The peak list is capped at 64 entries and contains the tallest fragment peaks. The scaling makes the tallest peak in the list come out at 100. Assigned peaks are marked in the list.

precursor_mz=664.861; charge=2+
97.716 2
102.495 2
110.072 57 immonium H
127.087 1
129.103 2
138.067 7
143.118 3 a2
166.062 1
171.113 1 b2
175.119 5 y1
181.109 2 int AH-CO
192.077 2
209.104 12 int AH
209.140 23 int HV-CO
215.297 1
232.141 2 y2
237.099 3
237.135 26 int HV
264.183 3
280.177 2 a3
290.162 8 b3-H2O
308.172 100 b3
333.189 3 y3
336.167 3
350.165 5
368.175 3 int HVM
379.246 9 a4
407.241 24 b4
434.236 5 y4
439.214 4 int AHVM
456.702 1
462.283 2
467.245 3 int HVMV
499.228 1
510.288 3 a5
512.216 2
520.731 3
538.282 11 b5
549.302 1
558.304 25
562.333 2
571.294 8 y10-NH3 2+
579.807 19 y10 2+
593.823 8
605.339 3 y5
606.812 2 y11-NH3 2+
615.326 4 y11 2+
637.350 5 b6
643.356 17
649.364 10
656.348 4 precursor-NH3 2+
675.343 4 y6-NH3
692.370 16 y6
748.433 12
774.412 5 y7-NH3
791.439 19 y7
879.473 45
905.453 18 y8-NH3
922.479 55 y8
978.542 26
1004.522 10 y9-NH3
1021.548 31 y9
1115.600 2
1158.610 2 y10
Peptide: VAHVMVSK(+43.01)TTGR
Estimated confidence: 80%
Precursor neutral mass: 1327.707 Da

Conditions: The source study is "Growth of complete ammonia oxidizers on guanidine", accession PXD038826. Species of origin: Candidatus Nitrospira inopinata. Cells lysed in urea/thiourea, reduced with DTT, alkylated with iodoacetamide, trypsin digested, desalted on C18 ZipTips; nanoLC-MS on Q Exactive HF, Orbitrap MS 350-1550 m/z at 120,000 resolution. Digestion protease: trypsin. How were the spectra acquired? On Q Exactive HF, using HCD.